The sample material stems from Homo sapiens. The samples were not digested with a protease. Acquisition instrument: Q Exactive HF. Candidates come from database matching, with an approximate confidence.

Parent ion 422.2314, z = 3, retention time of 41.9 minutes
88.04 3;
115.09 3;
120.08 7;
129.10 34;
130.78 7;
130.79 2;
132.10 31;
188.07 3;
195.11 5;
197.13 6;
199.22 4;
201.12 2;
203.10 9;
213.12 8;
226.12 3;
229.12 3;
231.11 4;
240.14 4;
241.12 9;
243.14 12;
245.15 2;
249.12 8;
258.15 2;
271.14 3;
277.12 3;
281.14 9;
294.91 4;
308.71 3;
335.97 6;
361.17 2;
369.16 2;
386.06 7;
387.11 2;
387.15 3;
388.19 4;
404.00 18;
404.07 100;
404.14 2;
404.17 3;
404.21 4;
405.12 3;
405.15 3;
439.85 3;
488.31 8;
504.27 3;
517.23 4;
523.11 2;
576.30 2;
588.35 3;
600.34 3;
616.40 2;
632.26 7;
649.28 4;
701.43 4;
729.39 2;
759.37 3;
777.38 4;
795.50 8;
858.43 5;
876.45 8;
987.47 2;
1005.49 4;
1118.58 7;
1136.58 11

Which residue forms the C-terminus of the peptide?
Leucine or isoleucine (L/I).

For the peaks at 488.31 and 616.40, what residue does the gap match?
For a gap of 128.09, the match is lysine (K), with residue mass 128.09.

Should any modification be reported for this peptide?
No modification to report.

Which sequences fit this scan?
KEFEDKKVEL
How sure: 99%

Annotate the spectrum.
y1	132.10
y2-H2O	243.14
y9	1136.58
b2-NH3	241.12
y4	488.31
F immonium	120.08
y9-H2O	1118.58
b5-NH3	632.26
b2-H2O	240.14
b5	649.28
b4-NH3	517.23
b6	777.38
b3-NH3	388.19
b6-H2O	759.37
D immonium	88.04
y8^2	504.27
y5^2	308.71
b2	258.15
y5	616.40

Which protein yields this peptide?
Sin3 histone deacetylase corepressor complex component SDS3 (SUDS3, Q9H7L9), residues 137 to 146.

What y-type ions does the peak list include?
y1, y4, y5, y8 and y9.

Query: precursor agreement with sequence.
Theoretical m/z 422.2310; mass error +1.0 ppm.

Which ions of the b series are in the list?
b2, b5 and b6.